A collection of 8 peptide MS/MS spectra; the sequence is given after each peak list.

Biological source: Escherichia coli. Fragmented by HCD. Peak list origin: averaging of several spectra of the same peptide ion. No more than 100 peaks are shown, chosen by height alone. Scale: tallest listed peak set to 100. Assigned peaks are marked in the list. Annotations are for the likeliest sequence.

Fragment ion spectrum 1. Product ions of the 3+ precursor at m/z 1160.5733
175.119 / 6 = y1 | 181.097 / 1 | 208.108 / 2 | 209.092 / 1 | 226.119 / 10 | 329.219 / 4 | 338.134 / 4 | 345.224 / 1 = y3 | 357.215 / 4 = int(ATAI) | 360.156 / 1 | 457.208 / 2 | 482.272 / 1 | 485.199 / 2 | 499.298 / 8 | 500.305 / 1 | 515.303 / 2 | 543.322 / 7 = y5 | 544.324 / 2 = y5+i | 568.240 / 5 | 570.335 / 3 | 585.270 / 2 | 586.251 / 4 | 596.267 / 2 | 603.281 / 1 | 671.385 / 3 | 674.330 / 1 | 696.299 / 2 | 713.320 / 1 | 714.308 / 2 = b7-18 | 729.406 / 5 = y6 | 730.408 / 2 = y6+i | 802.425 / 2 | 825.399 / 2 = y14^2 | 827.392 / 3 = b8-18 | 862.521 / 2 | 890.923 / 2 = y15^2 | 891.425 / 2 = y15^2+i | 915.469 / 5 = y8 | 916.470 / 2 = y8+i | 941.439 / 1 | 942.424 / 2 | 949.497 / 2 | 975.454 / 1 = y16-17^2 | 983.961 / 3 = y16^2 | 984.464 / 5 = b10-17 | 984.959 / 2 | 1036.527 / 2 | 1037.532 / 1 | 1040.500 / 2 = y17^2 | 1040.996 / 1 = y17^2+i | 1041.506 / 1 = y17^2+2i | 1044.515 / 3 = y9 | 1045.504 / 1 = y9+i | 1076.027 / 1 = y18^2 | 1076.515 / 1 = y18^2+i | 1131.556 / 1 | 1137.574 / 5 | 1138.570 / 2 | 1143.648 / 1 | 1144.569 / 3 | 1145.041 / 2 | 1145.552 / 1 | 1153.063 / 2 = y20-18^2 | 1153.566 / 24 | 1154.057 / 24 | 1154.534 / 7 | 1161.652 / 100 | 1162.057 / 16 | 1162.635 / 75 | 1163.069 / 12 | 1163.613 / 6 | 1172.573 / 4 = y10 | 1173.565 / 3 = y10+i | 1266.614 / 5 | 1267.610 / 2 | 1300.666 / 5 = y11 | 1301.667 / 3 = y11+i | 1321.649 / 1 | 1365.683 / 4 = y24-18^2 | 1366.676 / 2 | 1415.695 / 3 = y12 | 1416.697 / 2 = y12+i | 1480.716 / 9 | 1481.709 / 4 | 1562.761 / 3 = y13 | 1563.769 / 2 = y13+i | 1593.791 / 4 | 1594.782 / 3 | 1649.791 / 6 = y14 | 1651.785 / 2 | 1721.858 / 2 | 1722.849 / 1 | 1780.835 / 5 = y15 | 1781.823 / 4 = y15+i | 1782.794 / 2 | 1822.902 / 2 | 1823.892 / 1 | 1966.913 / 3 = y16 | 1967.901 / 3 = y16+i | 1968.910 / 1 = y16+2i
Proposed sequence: GFVP[Oxidation]EAN[Deamidated]LVGRATAIWMSFDKQEGEWPTGLR
How sure: 99%
Calculated mass: 3478.6980 Da | Cleavages seen: 15 of 30 | Taxon: Escherichia coli

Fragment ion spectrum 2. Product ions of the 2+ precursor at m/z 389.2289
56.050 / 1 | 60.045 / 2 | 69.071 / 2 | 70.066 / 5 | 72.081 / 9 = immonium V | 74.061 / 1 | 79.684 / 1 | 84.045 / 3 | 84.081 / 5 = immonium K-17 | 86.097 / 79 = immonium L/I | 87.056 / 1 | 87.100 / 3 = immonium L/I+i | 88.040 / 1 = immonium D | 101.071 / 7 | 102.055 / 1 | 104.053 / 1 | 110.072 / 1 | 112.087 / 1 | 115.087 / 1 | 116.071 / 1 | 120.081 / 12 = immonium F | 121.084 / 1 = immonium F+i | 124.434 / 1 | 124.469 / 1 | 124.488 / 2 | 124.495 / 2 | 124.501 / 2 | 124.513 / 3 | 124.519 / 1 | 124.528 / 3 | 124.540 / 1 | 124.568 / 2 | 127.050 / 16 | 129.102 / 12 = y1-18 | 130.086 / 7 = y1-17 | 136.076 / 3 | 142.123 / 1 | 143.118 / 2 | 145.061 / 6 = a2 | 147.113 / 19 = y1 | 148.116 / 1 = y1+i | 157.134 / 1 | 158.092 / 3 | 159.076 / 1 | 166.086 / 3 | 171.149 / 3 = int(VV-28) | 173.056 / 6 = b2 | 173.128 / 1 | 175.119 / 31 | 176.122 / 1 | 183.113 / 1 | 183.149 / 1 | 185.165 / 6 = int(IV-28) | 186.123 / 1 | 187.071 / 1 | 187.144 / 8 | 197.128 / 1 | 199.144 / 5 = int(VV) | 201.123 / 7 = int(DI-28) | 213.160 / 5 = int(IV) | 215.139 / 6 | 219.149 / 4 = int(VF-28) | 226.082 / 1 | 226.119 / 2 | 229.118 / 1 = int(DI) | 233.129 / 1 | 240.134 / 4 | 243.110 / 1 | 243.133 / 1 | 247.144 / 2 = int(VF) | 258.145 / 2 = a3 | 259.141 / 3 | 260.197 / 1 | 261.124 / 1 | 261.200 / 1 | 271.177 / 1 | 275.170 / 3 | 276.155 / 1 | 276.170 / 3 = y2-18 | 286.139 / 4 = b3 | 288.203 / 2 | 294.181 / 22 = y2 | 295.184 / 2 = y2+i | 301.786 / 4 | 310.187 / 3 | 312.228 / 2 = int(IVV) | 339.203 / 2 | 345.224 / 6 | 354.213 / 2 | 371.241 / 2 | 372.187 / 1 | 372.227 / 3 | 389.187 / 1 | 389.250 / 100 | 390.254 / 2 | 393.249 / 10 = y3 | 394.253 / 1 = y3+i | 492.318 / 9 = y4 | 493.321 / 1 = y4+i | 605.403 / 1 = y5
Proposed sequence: GDIVVFK
How sure: 99%
Calculated mass: 776.4432 Da | Cleavages seen: 5 of 6 | Taxon: Escherichia coli

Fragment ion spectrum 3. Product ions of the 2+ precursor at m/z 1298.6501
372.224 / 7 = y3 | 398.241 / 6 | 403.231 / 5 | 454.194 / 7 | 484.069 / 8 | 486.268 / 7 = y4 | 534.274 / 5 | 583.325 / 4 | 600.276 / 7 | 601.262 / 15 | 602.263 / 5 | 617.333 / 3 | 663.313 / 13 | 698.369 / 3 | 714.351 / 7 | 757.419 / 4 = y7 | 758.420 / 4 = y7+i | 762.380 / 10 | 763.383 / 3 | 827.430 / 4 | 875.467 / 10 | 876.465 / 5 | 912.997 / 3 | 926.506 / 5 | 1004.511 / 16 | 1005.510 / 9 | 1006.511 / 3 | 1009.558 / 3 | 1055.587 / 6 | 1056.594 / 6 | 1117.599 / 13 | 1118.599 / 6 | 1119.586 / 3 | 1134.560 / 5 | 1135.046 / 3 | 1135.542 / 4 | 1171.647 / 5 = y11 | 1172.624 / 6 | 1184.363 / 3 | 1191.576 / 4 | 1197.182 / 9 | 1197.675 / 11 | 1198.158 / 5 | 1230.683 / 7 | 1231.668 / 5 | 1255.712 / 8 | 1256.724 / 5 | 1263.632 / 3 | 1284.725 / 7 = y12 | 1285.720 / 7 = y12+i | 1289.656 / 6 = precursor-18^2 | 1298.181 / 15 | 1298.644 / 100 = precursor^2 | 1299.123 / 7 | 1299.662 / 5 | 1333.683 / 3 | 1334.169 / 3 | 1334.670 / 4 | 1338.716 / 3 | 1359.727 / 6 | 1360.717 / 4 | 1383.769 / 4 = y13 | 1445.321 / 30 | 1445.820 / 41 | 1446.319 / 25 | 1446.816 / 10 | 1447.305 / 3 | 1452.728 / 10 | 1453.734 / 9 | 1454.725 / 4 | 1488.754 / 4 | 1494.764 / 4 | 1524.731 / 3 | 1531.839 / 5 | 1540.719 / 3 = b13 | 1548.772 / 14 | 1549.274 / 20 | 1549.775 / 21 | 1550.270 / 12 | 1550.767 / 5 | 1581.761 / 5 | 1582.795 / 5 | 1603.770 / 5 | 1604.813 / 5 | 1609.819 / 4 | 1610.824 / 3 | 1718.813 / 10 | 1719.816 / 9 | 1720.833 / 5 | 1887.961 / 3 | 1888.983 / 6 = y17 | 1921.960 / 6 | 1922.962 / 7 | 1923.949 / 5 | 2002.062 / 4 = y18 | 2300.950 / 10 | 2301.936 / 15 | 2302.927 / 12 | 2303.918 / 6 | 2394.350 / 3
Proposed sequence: FGQN[Deamidated]FLN[Deamidated]DQFVIDSIVSAINPQK
How sure: 90%
Calculated mass: 2595.2857 Da | Cleavages seen: 9 of 22 | Taxon: Escherichia coli

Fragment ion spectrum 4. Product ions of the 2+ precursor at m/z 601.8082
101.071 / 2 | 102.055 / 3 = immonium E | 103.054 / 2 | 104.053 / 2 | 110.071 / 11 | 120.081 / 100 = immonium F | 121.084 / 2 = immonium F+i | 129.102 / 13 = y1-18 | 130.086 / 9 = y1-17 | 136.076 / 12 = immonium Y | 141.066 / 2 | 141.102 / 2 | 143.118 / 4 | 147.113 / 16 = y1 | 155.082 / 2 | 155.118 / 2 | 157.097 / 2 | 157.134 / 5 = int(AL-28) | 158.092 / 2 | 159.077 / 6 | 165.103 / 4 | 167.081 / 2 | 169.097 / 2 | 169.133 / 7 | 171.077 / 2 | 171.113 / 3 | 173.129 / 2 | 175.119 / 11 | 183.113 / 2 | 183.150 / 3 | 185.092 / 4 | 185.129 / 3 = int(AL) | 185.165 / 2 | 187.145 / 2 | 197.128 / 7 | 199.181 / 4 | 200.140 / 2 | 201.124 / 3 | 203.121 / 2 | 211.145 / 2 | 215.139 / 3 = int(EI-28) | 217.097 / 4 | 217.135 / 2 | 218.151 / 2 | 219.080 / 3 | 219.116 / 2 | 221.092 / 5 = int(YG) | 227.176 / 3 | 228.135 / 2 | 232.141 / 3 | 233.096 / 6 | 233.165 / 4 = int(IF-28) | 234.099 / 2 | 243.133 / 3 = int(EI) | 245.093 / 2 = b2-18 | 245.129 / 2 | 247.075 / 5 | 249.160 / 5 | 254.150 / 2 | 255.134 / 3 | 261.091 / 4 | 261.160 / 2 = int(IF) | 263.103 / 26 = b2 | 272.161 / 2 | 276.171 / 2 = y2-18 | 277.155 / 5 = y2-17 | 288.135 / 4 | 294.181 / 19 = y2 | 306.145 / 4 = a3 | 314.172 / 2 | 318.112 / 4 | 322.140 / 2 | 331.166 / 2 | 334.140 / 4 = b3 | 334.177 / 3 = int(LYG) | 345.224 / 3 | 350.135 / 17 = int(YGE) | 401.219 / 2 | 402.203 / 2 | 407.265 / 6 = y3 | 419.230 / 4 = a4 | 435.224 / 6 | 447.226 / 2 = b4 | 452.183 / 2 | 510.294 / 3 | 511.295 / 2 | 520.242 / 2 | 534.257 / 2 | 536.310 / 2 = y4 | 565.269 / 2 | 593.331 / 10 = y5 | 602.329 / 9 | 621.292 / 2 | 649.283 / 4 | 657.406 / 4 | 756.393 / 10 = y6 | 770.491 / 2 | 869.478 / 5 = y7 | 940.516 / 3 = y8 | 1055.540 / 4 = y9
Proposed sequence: FN[Deamidated]ALYGEIFK
How sure: 99%
Calculated mass: 1201.6019 Da | Cleavages seen: 9 of 9 | Taxon: Escherichia coli

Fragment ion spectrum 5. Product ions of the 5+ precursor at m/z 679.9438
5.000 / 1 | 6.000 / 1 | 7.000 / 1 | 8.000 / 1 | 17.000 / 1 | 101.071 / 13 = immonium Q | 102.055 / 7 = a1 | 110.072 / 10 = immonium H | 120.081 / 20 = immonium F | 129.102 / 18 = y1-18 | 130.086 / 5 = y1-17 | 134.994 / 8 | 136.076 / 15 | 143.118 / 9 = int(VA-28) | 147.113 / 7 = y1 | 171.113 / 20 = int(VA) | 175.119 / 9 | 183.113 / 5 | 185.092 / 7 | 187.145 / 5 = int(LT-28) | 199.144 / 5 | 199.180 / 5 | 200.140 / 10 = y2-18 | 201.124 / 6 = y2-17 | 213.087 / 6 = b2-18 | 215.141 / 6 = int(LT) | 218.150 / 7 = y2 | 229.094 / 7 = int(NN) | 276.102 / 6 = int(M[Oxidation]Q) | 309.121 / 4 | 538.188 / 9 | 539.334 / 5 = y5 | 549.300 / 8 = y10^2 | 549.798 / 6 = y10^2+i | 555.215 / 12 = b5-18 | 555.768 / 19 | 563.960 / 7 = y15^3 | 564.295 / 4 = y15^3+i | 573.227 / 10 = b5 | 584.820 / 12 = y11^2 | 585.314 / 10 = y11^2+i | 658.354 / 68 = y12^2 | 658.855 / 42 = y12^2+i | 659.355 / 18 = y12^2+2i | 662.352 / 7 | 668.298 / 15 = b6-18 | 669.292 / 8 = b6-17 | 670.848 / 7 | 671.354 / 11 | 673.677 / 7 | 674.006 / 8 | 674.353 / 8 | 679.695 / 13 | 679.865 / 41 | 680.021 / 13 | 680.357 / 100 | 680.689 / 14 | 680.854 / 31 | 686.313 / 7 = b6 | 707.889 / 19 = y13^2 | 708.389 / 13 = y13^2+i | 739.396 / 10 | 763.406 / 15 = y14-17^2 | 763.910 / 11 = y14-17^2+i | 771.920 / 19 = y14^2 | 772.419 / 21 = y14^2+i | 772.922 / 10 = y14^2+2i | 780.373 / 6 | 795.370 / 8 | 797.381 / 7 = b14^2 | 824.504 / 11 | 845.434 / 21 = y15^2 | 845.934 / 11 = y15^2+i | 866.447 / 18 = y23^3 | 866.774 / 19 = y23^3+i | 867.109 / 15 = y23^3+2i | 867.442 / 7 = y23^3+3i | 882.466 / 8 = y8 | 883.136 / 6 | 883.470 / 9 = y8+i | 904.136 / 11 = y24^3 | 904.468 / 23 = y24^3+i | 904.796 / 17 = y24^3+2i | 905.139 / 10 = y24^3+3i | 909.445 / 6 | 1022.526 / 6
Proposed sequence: ETNNNILTDAHIEQIM[Oxidation]QVFASKEDVAHLAK
How sure: 99%
Calculated mass: 3394.6827 Da | Cleavages seen: 14 of 29

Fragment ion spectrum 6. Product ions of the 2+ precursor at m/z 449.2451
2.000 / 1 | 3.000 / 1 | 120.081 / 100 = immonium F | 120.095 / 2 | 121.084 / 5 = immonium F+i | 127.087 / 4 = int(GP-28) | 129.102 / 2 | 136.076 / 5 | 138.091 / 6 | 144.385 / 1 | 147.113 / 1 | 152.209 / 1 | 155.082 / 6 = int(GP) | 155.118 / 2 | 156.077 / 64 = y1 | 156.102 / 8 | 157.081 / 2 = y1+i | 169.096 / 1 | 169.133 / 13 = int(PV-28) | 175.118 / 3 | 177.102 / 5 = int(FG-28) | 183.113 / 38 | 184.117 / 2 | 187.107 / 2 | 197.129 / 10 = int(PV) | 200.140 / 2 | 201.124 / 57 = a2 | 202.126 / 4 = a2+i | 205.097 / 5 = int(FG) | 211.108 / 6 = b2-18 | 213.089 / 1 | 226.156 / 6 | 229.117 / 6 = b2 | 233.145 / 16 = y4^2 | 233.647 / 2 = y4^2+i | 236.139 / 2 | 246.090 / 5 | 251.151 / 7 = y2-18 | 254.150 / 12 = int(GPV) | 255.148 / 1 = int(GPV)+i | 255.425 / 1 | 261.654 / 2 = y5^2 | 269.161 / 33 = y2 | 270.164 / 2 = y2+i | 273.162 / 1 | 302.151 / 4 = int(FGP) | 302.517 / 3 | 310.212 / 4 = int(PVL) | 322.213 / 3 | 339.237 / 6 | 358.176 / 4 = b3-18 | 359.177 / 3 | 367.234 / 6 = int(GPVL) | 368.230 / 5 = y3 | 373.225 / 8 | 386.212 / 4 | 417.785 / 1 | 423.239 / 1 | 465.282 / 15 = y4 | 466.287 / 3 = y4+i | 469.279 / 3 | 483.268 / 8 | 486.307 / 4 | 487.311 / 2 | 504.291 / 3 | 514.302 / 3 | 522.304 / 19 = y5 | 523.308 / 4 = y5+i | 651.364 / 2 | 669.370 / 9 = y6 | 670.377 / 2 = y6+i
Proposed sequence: EVFGPVLH
How sure: 99%
Calculated mass: 896.4756 Da | Cleavages seen: 6 of 7 | Taxon: Escherichia coli

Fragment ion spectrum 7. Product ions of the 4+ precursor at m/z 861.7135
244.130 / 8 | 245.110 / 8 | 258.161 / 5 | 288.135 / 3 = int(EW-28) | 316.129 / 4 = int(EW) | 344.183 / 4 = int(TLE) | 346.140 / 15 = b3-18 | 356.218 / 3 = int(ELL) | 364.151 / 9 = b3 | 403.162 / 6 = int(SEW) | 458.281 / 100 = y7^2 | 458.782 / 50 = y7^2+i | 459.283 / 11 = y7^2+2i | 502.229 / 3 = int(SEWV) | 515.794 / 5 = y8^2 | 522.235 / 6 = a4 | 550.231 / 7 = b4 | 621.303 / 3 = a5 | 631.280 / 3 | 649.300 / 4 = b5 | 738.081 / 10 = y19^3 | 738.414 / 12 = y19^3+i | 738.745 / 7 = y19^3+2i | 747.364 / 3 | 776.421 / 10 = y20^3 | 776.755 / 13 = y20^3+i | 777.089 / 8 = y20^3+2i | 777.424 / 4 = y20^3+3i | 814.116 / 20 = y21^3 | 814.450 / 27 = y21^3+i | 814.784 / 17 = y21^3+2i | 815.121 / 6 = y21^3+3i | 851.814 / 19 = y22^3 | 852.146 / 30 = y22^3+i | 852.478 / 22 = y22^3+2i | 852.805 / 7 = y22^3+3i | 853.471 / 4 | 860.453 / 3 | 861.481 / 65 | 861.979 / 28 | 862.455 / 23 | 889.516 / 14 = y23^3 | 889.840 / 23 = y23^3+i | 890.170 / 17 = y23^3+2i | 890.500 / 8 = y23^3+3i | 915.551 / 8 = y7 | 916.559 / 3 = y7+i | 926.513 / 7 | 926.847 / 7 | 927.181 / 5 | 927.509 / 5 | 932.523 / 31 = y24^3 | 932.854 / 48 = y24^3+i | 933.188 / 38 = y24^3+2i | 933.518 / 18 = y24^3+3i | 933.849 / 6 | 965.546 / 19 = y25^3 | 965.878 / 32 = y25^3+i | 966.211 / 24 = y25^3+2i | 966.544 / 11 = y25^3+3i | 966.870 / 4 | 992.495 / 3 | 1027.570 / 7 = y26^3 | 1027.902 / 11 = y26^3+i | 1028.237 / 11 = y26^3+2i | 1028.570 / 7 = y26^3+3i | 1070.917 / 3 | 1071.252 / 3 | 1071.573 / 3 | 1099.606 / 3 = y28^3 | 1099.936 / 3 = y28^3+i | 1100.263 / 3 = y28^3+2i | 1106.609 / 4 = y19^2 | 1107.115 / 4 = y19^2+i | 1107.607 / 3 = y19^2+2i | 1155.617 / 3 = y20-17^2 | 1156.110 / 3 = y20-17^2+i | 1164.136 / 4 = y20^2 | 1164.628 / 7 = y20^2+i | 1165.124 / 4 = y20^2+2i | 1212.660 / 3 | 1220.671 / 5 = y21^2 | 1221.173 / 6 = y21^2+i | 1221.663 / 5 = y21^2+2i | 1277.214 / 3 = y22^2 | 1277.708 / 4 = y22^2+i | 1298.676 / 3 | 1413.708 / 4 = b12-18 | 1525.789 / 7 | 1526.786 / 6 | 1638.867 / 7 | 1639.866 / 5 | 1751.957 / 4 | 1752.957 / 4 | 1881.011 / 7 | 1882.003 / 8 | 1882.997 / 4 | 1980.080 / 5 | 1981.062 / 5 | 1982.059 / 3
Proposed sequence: FSEWVELLLDQALLAERGTLEDPNLFIRR
How sure: 99%
Calculated mass: 3442.8249 Da | Cleavages seen: 11 of 28 | Taxon: Escherichia coli

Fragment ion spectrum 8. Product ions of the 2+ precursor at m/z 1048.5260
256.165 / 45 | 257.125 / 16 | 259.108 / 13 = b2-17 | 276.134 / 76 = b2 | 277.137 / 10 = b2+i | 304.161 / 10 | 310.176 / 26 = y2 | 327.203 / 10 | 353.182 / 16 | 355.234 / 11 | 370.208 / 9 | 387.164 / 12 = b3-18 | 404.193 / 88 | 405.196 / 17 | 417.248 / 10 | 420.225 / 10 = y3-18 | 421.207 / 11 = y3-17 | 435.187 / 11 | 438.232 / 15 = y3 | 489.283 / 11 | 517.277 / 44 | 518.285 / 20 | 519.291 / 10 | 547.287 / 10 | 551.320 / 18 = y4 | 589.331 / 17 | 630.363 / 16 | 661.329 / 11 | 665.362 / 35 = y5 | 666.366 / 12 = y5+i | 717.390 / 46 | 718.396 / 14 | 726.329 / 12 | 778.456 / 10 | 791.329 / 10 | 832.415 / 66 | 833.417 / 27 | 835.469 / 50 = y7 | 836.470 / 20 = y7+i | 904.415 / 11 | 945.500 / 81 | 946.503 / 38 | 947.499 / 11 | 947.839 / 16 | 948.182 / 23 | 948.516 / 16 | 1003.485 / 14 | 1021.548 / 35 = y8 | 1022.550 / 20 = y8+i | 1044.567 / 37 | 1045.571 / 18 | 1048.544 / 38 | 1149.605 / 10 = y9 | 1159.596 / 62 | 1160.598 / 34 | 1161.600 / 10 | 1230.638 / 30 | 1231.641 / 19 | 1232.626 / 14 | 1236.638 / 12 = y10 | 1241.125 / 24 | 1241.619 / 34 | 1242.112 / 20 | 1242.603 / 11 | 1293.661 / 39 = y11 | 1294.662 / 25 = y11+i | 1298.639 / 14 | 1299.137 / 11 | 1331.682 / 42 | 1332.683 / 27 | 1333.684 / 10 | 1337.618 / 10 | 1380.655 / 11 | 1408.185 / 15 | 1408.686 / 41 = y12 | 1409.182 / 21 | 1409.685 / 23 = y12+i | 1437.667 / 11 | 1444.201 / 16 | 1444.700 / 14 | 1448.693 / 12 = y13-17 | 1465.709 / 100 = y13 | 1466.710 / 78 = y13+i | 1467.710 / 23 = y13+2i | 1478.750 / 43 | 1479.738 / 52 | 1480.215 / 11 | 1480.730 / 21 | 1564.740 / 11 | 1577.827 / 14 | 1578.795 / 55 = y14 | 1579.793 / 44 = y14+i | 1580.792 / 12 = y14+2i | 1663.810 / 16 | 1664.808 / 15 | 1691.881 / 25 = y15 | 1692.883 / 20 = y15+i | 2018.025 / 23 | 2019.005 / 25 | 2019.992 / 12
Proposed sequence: FQQ[Deamidated]LLGDGSQWGLNLQYK
How sure: 98%
Calculated mass: 2095.0375 Da | Cleavages seen: 14 of 17 | Taxon: Escherichia coli